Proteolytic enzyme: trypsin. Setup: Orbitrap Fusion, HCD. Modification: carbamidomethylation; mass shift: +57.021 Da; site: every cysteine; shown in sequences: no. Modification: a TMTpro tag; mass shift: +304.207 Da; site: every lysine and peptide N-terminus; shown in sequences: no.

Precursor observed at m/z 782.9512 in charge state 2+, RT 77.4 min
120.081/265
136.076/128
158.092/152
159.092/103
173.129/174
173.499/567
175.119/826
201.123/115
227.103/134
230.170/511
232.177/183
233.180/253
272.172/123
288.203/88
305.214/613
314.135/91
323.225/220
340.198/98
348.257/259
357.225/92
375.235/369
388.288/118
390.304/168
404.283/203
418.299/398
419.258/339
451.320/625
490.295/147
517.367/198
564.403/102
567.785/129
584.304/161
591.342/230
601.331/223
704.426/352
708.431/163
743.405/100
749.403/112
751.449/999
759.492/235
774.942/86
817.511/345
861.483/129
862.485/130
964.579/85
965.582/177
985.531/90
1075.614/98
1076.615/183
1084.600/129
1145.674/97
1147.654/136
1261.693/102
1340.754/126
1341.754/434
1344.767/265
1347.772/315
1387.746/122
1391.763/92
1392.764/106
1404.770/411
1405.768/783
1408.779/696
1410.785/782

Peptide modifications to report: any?
Modifications to report: none.

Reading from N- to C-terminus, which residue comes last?
Arginine, symbol R.

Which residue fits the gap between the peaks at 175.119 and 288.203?
Observed 113.084, residue mass 113.084, matched to leucine or isoleucine (L/I).

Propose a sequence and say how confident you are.
NATLLFPESIR, probability 0.99

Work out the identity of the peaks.
175.119  y1
288.203  y2
375.235  y3
601.331  y5
861.483  y7
1075.614  y9
419.258  b1
490.295  b2
591.342  b3
704.426  b4
817.511  b5
964.579  b6
158.092  y1-NH3
357.225  y3-H2O
584.304  y5-NH3
314.135  int. PES
120.081  immonium F
305.214  tag ion
862.485  y7 isotope

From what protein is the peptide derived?
TBC1 domain family member 9B (Tbc1d9b, F1LRL4), residues 208 to 218 (other genes whose proteins hold it: 1).

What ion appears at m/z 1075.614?
Peak m/z 1075.614 -> y9: the last 9 residues (TLLFPESIR), charge 1+.